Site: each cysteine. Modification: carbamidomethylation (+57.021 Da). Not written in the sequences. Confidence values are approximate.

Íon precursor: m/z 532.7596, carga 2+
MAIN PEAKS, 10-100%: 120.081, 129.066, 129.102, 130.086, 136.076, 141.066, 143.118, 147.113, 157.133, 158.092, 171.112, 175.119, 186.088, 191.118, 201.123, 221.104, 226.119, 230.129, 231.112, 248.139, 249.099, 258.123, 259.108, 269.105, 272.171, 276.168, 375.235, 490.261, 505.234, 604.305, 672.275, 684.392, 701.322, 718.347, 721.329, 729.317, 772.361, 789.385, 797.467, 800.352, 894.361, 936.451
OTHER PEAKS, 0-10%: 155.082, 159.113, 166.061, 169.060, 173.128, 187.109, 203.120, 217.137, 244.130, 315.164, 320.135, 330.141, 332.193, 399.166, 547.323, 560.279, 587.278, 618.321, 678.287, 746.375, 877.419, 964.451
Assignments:
- y1, 175.119
- y2, 276.168
- y3, 375.235
- y4, 490.261
- y5, 604.305
- y6, 718.347
- y7, 789.385
- y8, 936.451
- y1-NH3, 158.092
- y5-NH3, 587.278
- y6-NH3, 701.322
- y7-NH3, 772.361
- b2-H2O, 258.123
- b2-NH3, 259.108
- b3-NH3, 330.141
- b6-H2O, 672.275
- a2, 248.139
- internal VT-CO, 173.128
- internal AN, 186.088
- internal VT, 201.123
- imm(F), 120.081
Plausible peptides:
1) QFANNDVTR (0.99)
PTMs: none
Molecular formula: C44H69N15O16
Calculated mass: 1063.5047 Da
Mass error: -0.0 ppm
Intensity explained: 46%
Cleavages seen: 8 of 8
Protein match: Peroxisomal multifunctional enzyme type 2 (HSD17B4, O42484)
Protein positions: 547-555
Taxon: Gallus gallus
Neutral mass: 1063.505 Da

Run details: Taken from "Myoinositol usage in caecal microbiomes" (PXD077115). The sample was obtained from Gallus gallus. Sample conditions: material: enrichment culture cell pellet from caecal digesta; treatment: 13C-labelled myo-inositol, 1 mM; dose: 1 mM; time: 8 hour incubation; medium: anaerobic minimal medium, 39 °C. The peptides result from digestion with trypsin. Spectra from Q Exactive HF, fragmentation method HCD.